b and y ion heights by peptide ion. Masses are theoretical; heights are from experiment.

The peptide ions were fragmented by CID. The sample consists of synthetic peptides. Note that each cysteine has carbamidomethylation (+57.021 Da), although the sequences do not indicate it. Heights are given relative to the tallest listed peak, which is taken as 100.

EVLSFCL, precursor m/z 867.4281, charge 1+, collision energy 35
292.133 ... 49% [y2]
342.202 ... 5% [b3]
429.234 ... 6% [b4]
439.201 ... 42% [y3]
526.233 ... 50% [y4]
576.303 ... 47% [b5]
639.317 ... 100% [y5]
736.333 ... 69% [b6]
738.385 ... 2% [y6]

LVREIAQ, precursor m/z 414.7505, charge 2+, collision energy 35
147.076 ... 37% [y1]
213.160 ... 11% [b2]
218.114 ... 28% [y2]
306.197 ... 1% [b5(2+)]
331.198 ... 3% [y3]
341.716 ... 3% [b6(2+)]
358.208 ... 10% [y6(2+)]
369.261 ... 7% [b3]
460.240 ... 2% [y4]
498.303 ... 3% [b4]
611.388 ... 49% [b5]
616.341 ... 37% [y5]
682.425 ... 100% [b6]
715.410 ... 3% [y6]

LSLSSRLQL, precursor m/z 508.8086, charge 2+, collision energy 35
201.123 ... 10% [b2]
260.160 ... 4% [y2]
314.207 ... 1% [b3]
373.245 ... 6% [y3]
379.232 ... 2% [b7(2+)]
401.239 ... 25% [b4]
408.751 ... 34% [y7(2+)]
443.261 ... 100% [b8(2+)]
452.267 ... 26% [y8(2+)]
488.271 ... 2% [b5]
529.346 ... 5% [y4]
616.378 ... 18% [y5]
644.373 ... 6% [b6]
703.410 ... 31% [y6]
757.457 ... 13% [b7]
816.494 ... 24% [y7]
885.515 ... 8% [b8]
903.526 ... 8% [y8]

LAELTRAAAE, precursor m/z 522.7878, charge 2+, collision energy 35
148.060 ... 4% [y1]
185.128 ... 13% [b2]
219.098 ... 38% [y2]
290.135 ... 4% [y3]
314.171 ... 17% [b3]
342.706 ... 1% [b6(2+)]
361.172 ... 10% [y4]
378.224 ... 3% [b7(2+)]
413.743 ... 14% [b8(2+)]
427.255 ... 14% [b4]
430.727 ... 13% [y8(2+)]
449.261 ... 31% [b9(2+)]
466.246 ... 4% [y9(2+)]
517.273 ... 9% [y5]
618.321 ... 44% [y6]
684.404 ... 19% [b6]
731.405 ... 29% [y7]
755.441 ... 16% [b7]
826.478 ... 100% [b8]
860.447 ... 47% [y8]
897.515 ... 60% [b9]
931.484 ... 6% [y9]